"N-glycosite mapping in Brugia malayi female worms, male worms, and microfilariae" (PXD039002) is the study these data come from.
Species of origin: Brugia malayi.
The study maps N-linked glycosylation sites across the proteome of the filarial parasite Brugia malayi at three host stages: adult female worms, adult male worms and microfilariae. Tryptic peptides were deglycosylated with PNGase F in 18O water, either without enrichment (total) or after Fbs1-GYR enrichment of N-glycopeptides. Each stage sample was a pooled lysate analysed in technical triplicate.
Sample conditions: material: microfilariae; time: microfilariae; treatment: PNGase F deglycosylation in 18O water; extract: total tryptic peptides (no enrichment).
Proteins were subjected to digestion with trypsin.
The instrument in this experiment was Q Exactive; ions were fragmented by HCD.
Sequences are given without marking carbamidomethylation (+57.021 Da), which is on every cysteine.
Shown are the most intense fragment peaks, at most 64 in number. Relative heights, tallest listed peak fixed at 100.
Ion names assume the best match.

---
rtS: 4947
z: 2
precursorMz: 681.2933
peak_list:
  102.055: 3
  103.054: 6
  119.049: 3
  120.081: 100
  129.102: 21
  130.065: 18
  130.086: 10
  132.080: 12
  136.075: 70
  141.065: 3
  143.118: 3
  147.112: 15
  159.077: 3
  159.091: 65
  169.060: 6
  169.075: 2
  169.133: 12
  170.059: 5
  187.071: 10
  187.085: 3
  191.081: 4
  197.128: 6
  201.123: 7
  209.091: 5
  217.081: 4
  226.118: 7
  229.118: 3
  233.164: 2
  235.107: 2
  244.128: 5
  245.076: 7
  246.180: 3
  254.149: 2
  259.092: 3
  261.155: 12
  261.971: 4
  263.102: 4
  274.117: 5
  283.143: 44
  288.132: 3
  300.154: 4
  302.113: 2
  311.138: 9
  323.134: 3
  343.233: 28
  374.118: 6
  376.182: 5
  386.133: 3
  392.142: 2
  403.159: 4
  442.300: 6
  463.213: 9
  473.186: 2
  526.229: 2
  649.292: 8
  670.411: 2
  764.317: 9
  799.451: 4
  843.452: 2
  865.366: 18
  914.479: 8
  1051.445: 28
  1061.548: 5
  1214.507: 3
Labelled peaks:
- imm. F, 120.08
- y1-H2O, 129.10
- y1-NH3, 130.09
- imm. Y, 136.08
- y1, 147.11
- imm. W, 159.09
- TD internal, 217.08
- y2-NH3, 244.13
- y2, 261.16
- WS internal, 274.12
- a2, 283.14
- WT internal, 288.13
- DW internal, 302.11
- b2, 311.14
- y3, 376.18
- WTD internal, 403.16
- y4, 463.21
- y8 2+, 526.23
- y5, 649.29
- y6, 764.32
- y7, 865.37
- y8, 1051.45
- y9, 1214.51
Top hit: FYWTDWSDNK
Reliability: 99%
Mods: none; Calculated mass: 1360.5724 Da; Organism: Brugia malayi; Neutral mass: 1360.572 Da
Probable second peptide in the scan: EGLFDEEVVPVK (2+, m/z 680.85): b2 187.07, y2 246.18, b3 300.15, y3 343.23, y4 442.30, y6 670.41, y7 799.45, y8 914.48, y9 1061.55